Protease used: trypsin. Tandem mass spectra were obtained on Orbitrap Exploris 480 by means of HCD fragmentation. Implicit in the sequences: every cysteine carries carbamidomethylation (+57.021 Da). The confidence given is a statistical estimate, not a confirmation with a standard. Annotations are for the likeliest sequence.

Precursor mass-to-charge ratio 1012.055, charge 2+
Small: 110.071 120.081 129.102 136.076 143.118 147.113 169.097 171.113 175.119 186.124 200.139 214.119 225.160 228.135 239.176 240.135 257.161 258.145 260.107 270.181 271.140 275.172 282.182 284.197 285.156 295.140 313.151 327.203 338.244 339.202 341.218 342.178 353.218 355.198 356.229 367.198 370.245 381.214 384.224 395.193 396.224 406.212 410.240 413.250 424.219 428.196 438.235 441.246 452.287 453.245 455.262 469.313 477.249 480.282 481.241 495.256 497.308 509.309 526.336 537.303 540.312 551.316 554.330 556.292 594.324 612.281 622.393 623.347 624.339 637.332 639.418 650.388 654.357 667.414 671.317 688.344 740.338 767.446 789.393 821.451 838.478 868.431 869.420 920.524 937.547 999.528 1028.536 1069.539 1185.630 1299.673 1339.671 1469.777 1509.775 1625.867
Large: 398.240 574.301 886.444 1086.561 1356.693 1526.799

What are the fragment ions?
147.113: y1 +K, 275.172: y2 +Q, 406.212: y3 +M, 477.249: y4 +A, 574.301: y5 +P, 688.344: y6 +N, 789.393: y7 +T, 886.444: y8 +P, 999.528: y9 +L, 1086.561: y10 +S, 1185.630: y11 +V, 1299.673: y12 +N, 1356.693: y13 +G, 1469.777: y14 +I, 1526.799: y15 +G, 1625.867: y16 +V, 171.113: b2 +AV, 284.197: b3 +I, 398.240: b4 +N, 497.308: b5 +V, 554.330: b6 +G, 667.414: b7 +I, 838.478: b9 +GN, 937.547: b10 +V, 129.102: y1-H2O, 257.161: y2-H2O, 258.145: y2-NH3, 671.317: y6-NH3, 868.431: y8-H2O, 869.420: y8-NH3, 1069.539: y10-NH3, 1339.671: y13-NH3, 1509.775: y15-NH3, 381.214: b4-NH3, 480.282: b5-NH3, 537.303: b6-NH3, 650.388: b7-NH3, 821.451: b9-NH3, 920.524: b10-NH3, 143.118: a2, 370.245: a4, 469.313: a5, 526.336: a6, 639.418: a7, 169.097: int PA, 186.124: int NV-CO, 200.139: int IN-CO, 214.119: int NV, 228.135: int IN, 260.107: int MQ, 270.181: int VGI, 271.140: int NVG, 285.156: int IGN, 295.140: int PTN-H2O, 313.151: int PTN, 327.203: int VIN, 342.178: int GIGN, 384.224: int INVG, 428.196: int PAMQ, 481.241: int PTNPA, 612.281: int PTNPAM

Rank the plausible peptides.
AVINVGIGNVSLPTNPAMQK (confident, 99%)

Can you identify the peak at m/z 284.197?
m/z 284.197: b3, the first 3 residues (AVI), charge 1+.

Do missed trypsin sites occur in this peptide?
Count: 0.

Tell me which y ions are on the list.
y1, y2, y3, y4, y5, y6, y7, y8, y9, y10, y11, y12, y13, y14, y15 and y16.

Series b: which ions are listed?
b2, b3, b4, b5, b6, b7, b9 and b10.